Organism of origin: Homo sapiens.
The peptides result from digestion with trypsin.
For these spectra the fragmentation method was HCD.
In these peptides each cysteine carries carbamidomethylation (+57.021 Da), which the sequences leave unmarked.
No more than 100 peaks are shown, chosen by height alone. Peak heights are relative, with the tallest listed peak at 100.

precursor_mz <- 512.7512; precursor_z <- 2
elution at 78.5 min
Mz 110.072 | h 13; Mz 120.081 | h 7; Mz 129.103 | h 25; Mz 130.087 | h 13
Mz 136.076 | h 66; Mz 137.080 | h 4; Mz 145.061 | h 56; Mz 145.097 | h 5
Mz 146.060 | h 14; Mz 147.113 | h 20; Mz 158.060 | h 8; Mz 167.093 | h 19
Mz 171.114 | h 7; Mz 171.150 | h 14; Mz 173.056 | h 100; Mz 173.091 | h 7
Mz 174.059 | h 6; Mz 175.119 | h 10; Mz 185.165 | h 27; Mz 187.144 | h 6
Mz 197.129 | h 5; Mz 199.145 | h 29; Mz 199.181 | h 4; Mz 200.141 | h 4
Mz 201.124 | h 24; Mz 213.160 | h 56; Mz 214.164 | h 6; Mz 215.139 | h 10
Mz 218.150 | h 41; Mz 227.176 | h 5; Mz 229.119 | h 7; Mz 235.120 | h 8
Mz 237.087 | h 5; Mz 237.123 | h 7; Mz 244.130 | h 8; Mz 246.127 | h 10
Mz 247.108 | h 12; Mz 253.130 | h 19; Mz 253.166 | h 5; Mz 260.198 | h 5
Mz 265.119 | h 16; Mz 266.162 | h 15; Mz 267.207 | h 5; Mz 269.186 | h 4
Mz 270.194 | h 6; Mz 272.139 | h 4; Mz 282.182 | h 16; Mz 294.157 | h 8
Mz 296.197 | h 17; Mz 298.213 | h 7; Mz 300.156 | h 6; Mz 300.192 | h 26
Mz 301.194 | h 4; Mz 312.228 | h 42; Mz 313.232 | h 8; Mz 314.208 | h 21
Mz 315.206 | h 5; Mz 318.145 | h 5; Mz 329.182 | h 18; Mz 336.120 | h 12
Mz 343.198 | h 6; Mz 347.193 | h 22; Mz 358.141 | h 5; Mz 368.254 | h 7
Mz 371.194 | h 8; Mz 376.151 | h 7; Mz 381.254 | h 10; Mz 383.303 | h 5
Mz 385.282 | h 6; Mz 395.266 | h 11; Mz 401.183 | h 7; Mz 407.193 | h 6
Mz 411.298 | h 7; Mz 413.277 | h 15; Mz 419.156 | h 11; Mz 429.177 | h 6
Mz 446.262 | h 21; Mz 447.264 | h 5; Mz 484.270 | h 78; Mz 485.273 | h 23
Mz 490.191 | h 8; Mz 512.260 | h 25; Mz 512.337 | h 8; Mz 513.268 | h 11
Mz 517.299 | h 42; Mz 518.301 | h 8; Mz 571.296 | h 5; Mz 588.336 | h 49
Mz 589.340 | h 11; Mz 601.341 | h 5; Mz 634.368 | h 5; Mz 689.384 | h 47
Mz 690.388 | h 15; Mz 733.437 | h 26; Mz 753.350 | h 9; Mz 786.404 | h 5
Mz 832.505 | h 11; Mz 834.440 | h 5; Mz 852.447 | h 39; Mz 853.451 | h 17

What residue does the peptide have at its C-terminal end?
The residue is lysine (K).

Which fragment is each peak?
b1+ 173.056; imm. Y 136.076; a1+ 145.061; y6+ 588.336; y7+ 689.384; y5+ 517.299; y2+ 218.150; y8+ 852.447; y1-H2O+ 129.103; y2-NH3+ 201.124; y3+ 347.193; y4+ 446.262; y1+ 147.113; y3-H2O+ 329.182; y8+ isotope 853.451; internal YT 265.119; y7+ isotope 690.388; y1-NH3+ 130.087; b2+ 336.120; internal YT-H2O 247.108; b3-H2O+ 419.156; y6+ isotope 589.340; b4-H2O+ 490.191; y5+ isotope 518.301; internal TAA 244.130; internal AAVE 371.194; internal YT-CO 237.123; internal TA 173.091; internal AV 171.114; internal VE 229.119; internal TAAV 343.198; internal AVE 300.156; b1+ isotope 174.059; internal YTAA 407.193; y8-H2O+ 834.440; y4+ isotope 447.264; internal TA-CO 145.097; y2-H2O+ 200.141; imm. Y isotope 137.080

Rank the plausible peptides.
(carb)-EYTAAVEAK
Confidence: confident

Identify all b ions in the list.
b1 and b2.

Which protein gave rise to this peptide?
Prohibitin-2 (PHB2, Q99623), residues 192 to 200.

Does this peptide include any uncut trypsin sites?
Missed cleavages: none.